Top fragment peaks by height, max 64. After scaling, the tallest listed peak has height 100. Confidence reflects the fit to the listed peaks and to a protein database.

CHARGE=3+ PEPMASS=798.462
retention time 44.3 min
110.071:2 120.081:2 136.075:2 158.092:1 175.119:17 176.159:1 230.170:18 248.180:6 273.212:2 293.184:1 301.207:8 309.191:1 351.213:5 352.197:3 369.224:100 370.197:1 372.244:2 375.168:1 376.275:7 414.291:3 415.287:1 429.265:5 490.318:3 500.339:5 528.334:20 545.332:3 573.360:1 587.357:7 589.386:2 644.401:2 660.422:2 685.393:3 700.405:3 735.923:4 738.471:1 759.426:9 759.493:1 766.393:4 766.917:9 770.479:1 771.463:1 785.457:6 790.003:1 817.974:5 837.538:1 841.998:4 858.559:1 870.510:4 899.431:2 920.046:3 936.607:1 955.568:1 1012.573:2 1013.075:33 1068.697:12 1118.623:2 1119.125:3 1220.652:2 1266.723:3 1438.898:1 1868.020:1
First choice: (tmt)-ALMVDGK(tmt)PEAVLGVADPPR 0.99
PTMs: a TMT 6/10/11-plex tag on the N-terminus and a TMT 6/10/11-plex tag on K7 | Chemical formula: C101[13C]8H183N25[15N]2O30S | Explained intensity: 68% | Peptide ends: one end was not made by the enzyme | Order taken from the database: G6-K7, P8-E9
Fragment ions:
- 175.119: y1
- 369.224: y3
- 1220.652: y12
- 817.974: y14²⁺
- 301.207: b1
- 414.291: b2
- 545.332: b3
- 644.401: b4
- 759.426: b5
- 587.357: b7²⁺
- 700.405: b9²⁺
- 735.923: b10²⁺
- 785.457: b11²⁺
- 841.998: b12²⁺
- 870.510: b13²⁺
- 920.046: b14²⁺
- 955.568: b15²⁺
- 1013.075: b16²⁺
- 158.092: y1-NH3
- 351.213: y3-H2O
- 352.197: y3-NH3
- 273.212: a1
- 415.287: int(GK(tmt))
- 230.170: intact tag

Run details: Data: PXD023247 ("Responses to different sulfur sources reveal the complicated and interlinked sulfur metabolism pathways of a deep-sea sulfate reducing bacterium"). The analysed material came from Oceanidesulfovibrio marinus. Recorded for this sample: run type: fraction series; strain: CS1; material: cells. Proteins were digested with trypsin. Fragmentation by HCD; spectra measured on Q Exactive Plus.